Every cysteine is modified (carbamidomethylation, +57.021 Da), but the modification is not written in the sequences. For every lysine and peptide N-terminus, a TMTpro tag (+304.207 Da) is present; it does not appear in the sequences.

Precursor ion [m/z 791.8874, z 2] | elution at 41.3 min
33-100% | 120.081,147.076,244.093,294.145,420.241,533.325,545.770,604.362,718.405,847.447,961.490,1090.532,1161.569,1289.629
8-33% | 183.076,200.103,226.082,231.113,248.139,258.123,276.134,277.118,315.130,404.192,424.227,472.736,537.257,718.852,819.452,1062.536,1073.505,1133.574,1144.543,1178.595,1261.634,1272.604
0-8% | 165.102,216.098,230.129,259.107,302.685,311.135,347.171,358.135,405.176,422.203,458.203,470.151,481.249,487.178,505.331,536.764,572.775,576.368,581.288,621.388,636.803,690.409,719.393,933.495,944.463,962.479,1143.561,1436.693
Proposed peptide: DIANENEAQFQ
Confidence: 99%
Modifications: only the fixed ones
Formula: C61[13C]7H104N16[15N]2O25
Calculated monoisotopic mass: 1581.7596 Da
Matched intensity: 81%
Cleavages seen: 10 of 10
Organism: Mus musculus
Peptide ends: one end was not made by the enzyme
What each peak is: 120.081 = F immonium, 147.076 = y1+, 200.103 = int AQ, 216.098 = int NE-CO, 226.082 = int NE-H2O, 244.093 = int NE, 276.134 = y2-H2O+, 277.118 = y2-NH3+, 294.145 = y2+, 315.130 = int ANE, 347.171 = int AQF, 358.135 = int NEN, 404.192 = y3-H2O+, 405.176 = y3-NH3+, 420.241 = b1+, 422.203 = y3+, 487.178 = int NENE, 505.331 = a2+, 533.325 = b2+, 576.368 = a3+, 604.362 = b3+, 690.409 = a4+, 718.405 = b4+, 819.452 = a5+, 847.447 = b5+, 933.495 = a6+, 944.463 = b6-NH3+, 961.490 = b6+, 1062.536 = a7+, 1073.505 = b7-NH3+, 1090.532 = b7+, 1133.574 = a8+, 1143.561 = b8-H2O+, 1144.543 = b8-NH3+, 1161.569 = b8+, 1261.634 = a9+, 1272.604 = b9-NH3+, 1289.629 = b9+, 1436.693 = b10+

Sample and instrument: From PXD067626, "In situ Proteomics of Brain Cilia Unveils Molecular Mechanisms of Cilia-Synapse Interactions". The sample was sourced from Mus musculus. Experimental condition: extract: streptavidin-enriched biotinylated proteins; fraction: fraction 1. Proteolysis was carried out with trypsin. Fragmentation was carried out by HCD.